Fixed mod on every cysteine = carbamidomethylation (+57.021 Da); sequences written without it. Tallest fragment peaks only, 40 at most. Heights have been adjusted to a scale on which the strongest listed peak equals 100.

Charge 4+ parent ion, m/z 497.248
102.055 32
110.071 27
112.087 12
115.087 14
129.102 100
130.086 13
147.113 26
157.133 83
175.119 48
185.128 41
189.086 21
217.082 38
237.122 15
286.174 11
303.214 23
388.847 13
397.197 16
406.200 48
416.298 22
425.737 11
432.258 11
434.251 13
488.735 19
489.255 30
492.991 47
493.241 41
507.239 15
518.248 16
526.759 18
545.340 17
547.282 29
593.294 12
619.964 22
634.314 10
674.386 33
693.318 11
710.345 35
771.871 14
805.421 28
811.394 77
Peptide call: KSEVNDKNHEMEEIRK
How sure: secure, 99%
Modified residues: none
Molecular formula: C81H136N26O30S
Bond coverage: 9 of 15
From protein: Structural maintenance of chromosomes protein 1A (SMC1A, Q14683)
Residues: 881-896
Protein's organism: Homo sapiens
Neutral mass: 1984.963 Da
Residues whose order the peaks leave open: S2-V4, N5-H9
Identified fragments: immonium E = 102.055, immonium H = 110.071, immonium R-NH3 = 112.087, y1-H2O = 129.102, y1-NH3 = 130.086, y1 = 147.113, y2 = 303.214, y3 = 416.298, prec-NH3 4+ = 492.991, prec-NH3 4+ 13C = 493.241, b9-NH3 2+ = 518.248, b9 2+ = 526.759, y4 = 545.340, y15 3+ = 619.964, y5 = 674.386, y12 2+ = 771.871, y6 = 805.421

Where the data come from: Biological source: Homo sapiens. Experimental condition: strain: primary erythroid progenitor (CFU-E) cells; material: whole cell lysate; clinical group: healthy donor; treatment: unstimulated, growth factor deprived; method: label-free LC-MS/MS, Q Exactive. Digestion was done with trypsin. Note that fragmentation was by HCD.